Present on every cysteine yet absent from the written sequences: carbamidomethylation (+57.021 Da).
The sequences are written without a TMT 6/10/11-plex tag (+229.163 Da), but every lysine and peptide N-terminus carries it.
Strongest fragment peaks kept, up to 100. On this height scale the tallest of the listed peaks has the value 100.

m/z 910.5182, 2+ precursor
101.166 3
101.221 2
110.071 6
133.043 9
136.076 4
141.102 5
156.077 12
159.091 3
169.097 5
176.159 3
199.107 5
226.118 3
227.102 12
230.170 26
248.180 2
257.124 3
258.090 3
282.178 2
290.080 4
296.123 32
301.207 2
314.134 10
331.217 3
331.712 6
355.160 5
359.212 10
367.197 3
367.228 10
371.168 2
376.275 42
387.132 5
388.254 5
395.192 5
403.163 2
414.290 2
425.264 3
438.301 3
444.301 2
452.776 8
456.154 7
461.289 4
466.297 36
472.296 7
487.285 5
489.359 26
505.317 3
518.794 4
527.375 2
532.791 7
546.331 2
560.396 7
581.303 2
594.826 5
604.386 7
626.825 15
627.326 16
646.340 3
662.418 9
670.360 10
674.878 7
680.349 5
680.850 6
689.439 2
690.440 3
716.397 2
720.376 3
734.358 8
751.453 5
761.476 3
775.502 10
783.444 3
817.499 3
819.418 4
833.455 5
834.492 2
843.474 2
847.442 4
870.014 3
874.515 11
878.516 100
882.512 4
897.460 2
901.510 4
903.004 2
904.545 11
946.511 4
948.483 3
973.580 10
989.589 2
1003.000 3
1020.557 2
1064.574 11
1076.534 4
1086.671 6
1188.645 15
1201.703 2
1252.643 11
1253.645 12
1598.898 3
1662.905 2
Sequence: ELM[Oxidation]DIVGGAEALK
Conf.: near certain
Mods: oxidation on M3
Molecular formula: C74[13C]8H140N16[15N]2O25S
Monoisotopic mass: 1819.0167 Da
Precursor mass error: +2.8 ppm
Intensity explained: 39%
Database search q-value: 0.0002
Protein: ATP synthase gamma chain (atpG, A0A6P1ZK43)
Residues: 282-294
Taxon: Oceanidesulfovibrio marinus
Fragment annotation:
cleaved tag 230.17
a1+ 331.22
b1+ 359.21
y1+ 376.28
a2+ 444.30
b2+ 472.30
y2+ 489.36
y3+ 560.40
b4-CH4SO+ 670.36
y4+ 689.44
b4+ 734.36
b5-CH4SO+ 783.44
y6+ 817.50
b5+ 847.44
y7+ 874.52
precursor-CH4SO++ 878.52
b6-CH4SO+ 882.51
precursor-H2O++ 901.51
b6+ 946.51
y8+ 973.58
y9+ 1086.67
y10+ 1201.70
Apparently also in the isolation window: HVPVIECPESVPAGEM[Oxidation]FDIK, charge 3, m/z 910.14; its peaks: b2+ 466.30, y3+ 604.39, b4+ 662.42, y4+ 751.45, b5+ 775.50, b6+ 904.55, b7+ 1064.57, y9+ 1252.64

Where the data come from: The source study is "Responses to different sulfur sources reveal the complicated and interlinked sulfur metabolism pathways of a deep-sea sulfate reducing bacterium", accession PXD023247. organism=Oceanidesulfovibrio marinus. Recorded for this sample: run type: fraction series; strain: CS1; material: cells. For digestion, trypsin was used. Fragmentation was carried out by HCD, with Q Exactive Plus as the instrument.